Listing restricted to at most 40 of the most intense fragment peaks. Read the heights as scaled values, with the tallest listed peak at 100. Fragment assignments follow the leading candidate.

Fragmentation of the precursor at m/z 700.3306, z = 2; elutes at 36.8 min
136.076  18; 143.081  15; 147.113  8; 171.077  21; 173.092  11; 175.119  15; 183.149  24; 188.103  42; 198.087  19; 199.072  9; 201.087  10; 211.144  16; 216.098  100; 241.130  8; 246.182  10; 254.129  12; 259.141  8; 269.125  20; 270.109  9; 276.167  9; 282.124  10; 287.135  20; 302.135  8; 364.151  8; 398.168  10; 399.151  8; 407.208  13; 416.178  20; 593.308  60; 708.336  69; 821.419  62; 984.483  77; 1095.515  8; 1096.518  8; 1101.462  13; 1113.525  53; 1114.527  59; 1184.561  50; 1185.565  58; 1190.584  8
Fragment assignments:
  136.076 Y immonium
  173.092 internal-TA
  175.119 y1
  188.103 a2
  198.087 b2-H2O
  199.072 b2-NH3
  201.087 internal-AE
  216.098 b2
  259.141 a3
  269.125 b3-H2O
  270.109 b3-NH3
  276.167 y2
  287.135 b3
  302.135 internal-TAE
  364.151 internal-AEY
  398.168 b4-H2O
  399.151 b4-NH3
  407.208 y3
  416.178 b4
  593.308 y5
  708.336 y6
  821.419 y7
  984.483 y8
  1095.515 y9-H2O
  1096.518 y9-H2O isotope
  1113.525 y9
  1114.527 y9 isotope
  1184.561 y10
  1185.565 y10 isotope
Top candidate: NTAEYIDSVMTR 0.99
Formula: C58H94N16O22S | Mass error: +1.2 ppm | Explained intensity: 86% | Backbone bonds with an ion: 9 of 11 | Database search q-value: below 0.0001 | Organism: Prevotella intermedia | Order not fixed by the main ion series: N1-T2, S8-V9

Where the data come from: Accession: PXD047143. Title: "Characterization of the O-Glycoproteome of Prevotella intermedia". Species sampled: Prevotella intermedia ATCC 25611 = DSM 20706. Conditions of this sample: strain: ATCC 25611. Protein digestion was performed with trypsin. MS/MS acquired on Orbitrap Fusion Lumos.